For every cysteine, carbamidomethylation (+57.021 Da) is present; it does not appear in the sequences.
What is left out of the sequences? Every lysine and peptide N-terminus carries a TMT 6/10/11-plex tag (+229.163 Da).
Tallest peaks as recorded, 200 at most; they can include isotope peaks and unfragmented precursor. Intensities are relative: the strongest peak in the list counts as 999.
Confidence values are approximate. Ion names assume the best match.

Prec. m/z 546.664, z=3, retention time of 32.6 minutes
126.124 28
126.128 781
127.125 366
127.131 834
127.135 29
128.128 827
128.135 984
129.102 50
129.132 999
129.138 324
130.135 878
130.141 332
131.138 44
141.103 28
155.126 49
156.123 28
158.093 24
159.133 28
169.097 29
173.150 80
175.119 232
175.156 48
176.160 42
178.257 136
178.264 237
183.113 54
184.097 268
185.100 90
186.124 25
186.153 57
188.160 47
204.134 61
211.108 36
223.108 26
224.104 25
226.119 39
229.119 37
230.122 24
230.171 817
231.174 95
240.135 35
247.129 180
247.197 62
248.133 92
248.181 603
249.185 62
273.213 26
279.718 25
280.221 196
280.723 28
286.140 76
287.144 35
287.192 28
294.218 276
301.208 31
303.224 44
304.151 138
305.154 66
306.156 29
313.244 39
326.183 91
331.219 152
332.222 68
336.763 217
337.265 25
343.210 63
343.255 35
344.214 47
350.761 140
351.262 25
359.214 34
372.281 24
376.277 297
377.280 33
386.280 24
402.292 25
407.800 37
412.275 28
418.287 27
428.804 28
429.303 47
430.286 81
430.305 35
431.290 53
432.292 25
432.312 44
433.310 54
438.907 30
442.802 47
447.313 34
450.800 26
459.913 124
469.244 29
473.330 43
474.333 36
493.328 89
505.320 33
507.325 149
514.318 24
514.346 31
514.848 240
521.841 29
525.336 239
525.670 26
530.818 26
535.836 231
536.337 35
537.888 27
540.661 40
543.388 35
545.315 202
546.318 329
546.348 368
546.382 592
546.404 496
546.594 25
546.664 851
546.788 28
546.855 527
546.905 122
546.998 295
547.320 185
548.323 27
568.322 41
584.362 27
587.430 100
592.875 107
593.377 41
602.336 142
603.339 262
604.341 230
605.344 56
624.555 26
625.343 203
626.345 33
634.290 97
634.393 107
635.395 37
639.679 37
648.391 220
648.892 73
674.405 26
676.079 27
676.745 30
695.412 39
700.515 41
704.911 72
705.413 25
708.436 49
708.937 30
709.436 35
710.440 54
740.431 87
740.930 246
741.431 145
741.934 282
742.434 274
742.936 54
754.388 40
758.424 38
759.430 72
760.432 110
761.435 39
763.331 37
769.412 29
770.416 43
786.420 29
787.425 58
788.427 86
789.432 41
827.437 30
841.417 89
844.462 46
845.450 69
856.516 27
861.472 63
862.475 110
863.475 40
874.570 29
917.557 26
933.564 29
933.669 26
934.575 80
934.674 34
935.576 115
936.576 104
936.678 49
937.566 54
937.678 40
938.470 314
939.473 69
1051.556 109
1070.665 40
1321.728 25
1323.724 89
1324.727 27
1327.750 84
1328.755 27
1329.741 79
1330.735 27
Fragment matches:
reporter ion 126.124
reporter ion 126.128
reporter ion 127.125
reporter ion 127.131
reporter ion 127.135
reporter ion 128.128
reporter ion 128.135
reporter ion 129.132
reporter ion 129.138
reporter ion 130.135
reporter ion 130.141
reporter ion 131.138
y1-NH3 158.093
y1 175.119
whole tag 230.171
whole tag 13C 231.174
b1^2 294.218
y3-NH3 326.183
y3 343.210
b2^2 350.761
b2^2 13C 351.262
b4^2 442.802
b5^2 507.325
b6^2 535.836
b6^2 13C 536.337
precursor-H2O^3 540.661
precursor^3 546.664
y5 568.322
b7^2 584.362
b1 587.430
y6 625.343
y6 13C 626.345
b8^2 648.391
b8^2 13C 648.892
b2 700.515
y7 754.388
y8 841.417
y9 938.470
y9 13C 939.473
y10 1051.556
b6 1070.665
Candidate peptides:
  KLPSEGPQPAR (high)
PTMs: only the fixed ones
Chemical formula: C67[13C]8H126N18[15N]2O20
Theoretical neutral mass: 1636.9666 Da
Bond coverage: 9 of 10
Protein's organism: Cricetulus griseus
Measured neutral mass: 1636.970 Da

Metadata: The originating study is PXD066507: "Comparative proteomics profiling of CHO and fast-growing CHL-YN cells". The sample comes from Cricetulus griseus. The sample: tmt channels: CHO-K1-IgG cells, CHL-YN-IgG cells, lung tissue (triplicates); fraction: 24. Digestion: trypsin. The mass spectrometer used was Orbitrap Fusion Lumos, with HCD as the fragmentation method.